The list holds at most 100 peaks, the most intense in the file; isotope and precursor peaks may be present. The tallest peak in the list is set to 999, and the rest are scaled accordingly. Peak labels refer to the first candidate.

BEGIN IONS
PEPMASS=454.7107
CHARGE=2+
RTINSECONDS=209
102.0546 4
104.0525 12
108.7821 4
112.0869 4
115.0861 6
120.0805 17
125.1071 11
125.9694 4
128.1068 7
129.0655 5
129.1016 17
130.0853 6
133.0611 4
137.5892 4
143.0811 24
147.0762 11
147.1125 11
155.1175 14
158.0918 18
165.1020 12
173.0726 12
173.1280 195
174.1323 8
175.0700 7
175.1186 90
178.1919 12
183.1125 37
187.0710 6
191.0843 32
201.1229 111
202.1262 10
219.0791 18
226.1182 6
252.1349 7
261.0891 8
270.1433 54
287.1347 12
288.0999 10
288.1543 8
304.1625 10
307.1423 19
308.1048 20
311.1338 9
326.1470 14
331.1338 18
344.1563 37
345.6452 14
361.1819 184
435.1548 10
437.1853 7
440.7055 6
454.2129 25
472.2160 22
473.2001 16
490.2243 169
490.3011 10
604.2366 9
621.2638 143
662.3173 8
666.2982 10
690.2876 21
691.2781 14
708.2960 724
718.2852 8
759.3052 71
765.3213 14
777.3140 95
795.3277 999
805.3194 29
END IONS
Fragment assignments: y7 = 795.3277 | y6 = 708.2960 | a2 = 173.1280 | y3 = 361.1819 | y4 = 490.2243 | y5 = 621.2638 | b2 = 201.1229 | y7-H2O = 777.3140 | y1 = 175.1186 | b3-H2O = 270.1433 | y3-NH3 = 344.1563 | b2-H2O = 183.1125 | SM-CO internal = 191.0843 | y4-H2O = 472.2160 | y6-H2O = 690.2876 | y1-NH3 = 158.0918 | SM internal = 219.0791 | y4-NH3 = 473.2001 | y6-H2O++ = 345.6452 | y2-NH3 = 287.1347 | imm(M) = 104.0525 | SS-CO internal = 147.0762 | b2 M+1 = 202.1262 | SSME internal = 435.1548 | y2 = 304.1625 | y5-NH3 = 604.2366 | y5++ = 311.1338 | ME internal = 261.0891 | b3 = 288.1543 | a2 M+1 = 174.1323 | SS internal = 175.0700 | EG internal = 187.0710 | imm(R-NH3) = 112.0869 | imm(E) = 102.0546
Likeliest peptide: ISSMEGER
Reliability: 99%
Chemical formula: C35H61N11O15S
Theoretical neutral mass: 907.4069 Da
Order taken from the database: none

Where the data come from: The digest was prepared with trypsin. MS instrument: Orbitrap Fusion Lumos.